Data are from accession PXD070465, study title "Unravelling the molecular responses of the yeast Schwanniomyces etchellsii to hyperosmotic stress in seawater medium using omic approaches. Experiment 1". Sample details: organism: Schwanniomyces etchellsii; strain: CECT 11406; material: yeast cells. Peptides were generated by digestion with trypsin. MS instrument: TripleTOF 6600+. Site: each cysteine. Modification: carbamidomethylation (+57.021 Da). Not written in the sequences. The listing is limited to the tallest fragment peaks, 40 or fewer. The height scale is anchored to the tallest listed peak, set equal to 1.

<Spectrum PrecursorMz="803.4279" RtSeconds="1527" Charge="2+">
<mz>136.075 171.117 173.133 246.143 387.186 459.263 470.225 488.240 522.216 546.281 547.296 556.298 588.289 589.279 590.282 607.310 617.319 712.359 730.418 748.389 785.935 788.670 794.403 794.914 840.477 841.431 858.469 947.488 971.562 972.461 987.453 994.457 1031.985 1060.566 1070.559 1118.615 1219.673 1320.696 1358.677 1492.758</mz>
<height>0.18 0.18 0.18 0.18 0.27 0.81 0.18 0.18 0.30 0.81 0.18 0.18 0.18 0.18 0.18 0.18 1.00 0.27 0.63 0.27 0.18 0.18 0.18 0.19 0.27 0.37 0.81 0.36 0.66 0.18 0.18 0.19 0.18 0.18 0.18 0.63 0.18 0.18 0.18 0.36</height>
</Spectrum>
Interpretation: IGDTTFLQIASPNTK (confidence 99%)
Precursor error: +0.2 ppm
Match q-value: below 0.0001
Measured neutral mass: 1604.841 Da
Annotated peaks: y4 (459.263), y5 +S (546.281), y6 +A (617.319), y7 +I (730.418), y8 +Q (858.469), y9 +L (971.562), y10 +F (1118.615), y11 +T (1219.673), y12 +T (1320.696), y14 +GD (1492.758), b4 (387.186), b5 +T (488.240), b7 +FL (748.389), b10 +QIA (1060.566), b13 +SPN (1358.677), y8-NH3 (841.431), b5-H2O (470.225), p-NH3^2+ (794.914)